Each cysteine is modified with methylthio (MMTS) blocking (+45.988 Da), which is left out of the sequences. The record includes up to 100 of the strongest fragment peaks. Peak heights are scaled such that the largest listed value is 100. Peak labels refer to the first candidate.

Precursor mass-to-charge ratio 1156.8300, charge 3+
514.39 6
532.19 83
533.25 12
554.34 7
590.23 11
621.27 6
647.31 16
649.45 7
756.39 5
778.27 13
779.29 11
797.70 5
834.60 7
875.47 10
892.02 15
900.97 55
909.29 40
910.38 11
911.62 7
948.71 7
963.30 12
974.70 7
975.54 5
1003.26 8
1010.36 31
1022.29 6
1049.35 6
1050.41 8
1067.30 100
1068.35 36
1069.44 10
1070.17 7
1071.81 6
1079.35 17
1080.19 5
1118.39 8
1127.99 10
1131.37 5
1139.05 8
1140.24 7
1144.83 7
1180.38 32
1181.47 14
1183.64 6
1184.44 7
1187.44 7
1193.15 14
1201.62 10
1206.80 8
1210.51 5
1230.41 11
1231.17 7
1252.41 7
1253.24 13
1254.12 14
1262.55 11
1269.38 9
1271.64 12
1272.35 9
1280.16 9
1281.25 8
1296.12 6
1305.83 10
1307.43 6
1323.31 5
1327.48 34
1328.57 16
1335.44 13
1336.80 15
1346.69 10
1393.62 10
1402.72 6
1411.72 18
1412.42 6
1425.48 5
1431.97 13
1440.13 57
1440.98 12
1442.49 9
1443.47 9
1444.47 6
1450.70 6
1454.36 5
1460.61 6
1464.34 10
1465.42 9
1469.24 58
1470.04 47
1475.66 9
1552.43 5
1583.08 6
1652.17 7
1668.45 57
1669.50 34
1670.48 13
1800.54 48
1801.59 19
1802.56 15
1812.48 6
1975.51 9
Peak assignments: [(532.19, "y4"), (533.25, "y4 13C"), (590.23, "b6"), (647.31, "y5"), (778.27, "y6"), (892.02, "y15-H2O 2+"), (900.97, "y15 2+"), (909.29, "y7"), (910.38, "y7 13C"), (963.30, "b9"), (1010.36, "y8"), (1049.35, "y9-H2O"), (1050.41, "y9-NH3"), (1067.30, "y9"), (1068.35, "y9 13C"), (1071.81, "b20 2+"), (1127.99, "y30 3+"), (1131.37, "b11-H2O"), (1144.83, "b21 2+"), (1180.38, "y10"), (1181.47, "y10 13C"), (1201.62, "b22 2+"), (1230.41, "b23 2+"), (1253.24, "y22 2+"), (1271.64, "b24-H2O 2+"), (1327.48, "y11"), (1328.57, "y11 13C"), (1335.44, "b13"), (1411.72, "b26 2+"), (1425.48, "y12-NH3"), (1440.13, "y25 2+"), (1442.49, "y12"), (1443.47, "y12 13C"), (1469.24, "b27 2+"), (1475.66, "y26 2+"), (1800.54, "y15"), (1801.59, "y15 13C")]
Best match: SKESSAPFEGEGEEGFPFNDFLGTMMDPEMR
Estimated confidence: very high
Competing matches: none
Mods: none; Theoretical neutral mass: 3467.4632 Da; Mass error: +1.4 ppm; Cleavages seen: 15 of 30; Species: Bemisia tabaci; Precursor neutral mass: 3467.468 Da; Order not shown by the fragments: K2-S5, P7-E9, G10-E13, E14-F16, P17-N19, P28-R31

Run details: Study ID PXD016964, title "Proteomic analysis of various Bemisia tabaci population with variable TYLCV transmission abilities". The analysed material came from Bemisia tabaci. Proteins were proteolysed with trypsin. Instrument for these spectra: LTQ Orbitrap Velos. Fragment m/z values are accurate only to about 0.5.